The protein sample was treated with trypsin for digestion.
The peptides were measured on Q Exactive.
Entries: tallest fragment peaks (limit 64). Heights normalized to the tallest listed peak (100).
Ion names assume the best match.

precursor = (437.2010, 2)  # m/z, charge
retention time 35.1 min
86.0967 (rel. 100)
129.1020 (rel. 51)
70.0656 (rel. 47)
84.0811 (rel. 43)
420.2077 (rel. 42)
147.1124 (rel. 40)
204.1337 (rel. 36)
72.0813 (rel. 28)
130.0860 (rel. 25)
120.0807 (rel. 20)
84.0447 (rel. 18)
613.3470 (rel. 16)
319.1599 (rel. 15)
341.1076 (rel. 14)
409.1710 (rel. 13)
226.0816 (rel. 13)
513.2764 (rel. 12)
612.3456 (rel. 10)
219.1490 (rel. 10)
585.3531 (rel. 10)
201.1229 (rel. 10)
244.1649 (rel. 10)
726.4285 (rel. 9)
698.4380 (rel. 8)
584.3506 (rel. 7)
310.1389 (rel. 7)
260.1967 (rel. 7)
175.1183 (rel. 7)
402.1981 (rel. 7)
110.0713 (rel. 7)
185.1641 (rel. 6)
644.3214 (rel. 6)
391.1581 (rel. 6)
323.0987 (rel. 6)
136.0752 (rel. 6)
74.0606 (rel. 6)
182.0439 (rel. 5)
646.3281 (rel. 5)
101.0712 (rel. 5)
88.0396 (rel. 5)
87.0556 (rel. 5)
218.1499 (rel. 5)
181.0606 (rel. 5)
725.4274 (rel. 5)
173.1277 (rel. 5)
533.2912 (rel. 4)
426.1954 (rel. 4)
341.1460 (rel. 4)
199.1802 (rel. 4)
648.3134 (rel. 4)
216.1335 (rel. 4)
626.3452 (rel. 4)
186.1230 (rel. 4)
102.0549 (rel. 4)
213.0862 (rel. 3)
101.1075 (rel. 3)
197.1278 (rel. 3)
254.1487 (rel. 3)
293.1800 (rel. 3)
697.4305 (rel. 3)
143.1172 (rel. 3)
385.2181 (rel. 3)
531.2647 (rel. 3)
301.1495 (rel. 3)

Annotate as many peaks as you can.
m/z 147.1124: y1
m/z 204.1337: y2
m/z 319.1599: y3
m/z 420.2077: y4
m/z 533.2912: y5
m/z 648.3134: y6
m/z 226.0816: b2
m/z 341.1076: b3
m/z 129.1020: y1-H2O
m/z 130.0860: y1-NH3
m/z 186.1230: y2-H2O
m/z 301.1495: y3-H2O
m/z 402.1981: y4-H2O
m/z 323.0987: b3-H2O
m/z 84.0447: a1
m/z 74.0606: imm T
m/z 84.0811: imm K-NH3
m/z 86.0967: imm L/I
m/z 87.0556: imm N
m/z 88.0396: imm D
m/z 101.0712: imm Q
m/z 101.1075: imm K

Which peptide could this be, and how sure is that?
(-17.03)-QNDITDGK - confident, 99%

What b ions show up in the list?
b2 and b3.

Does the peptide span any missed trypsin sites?
It has none.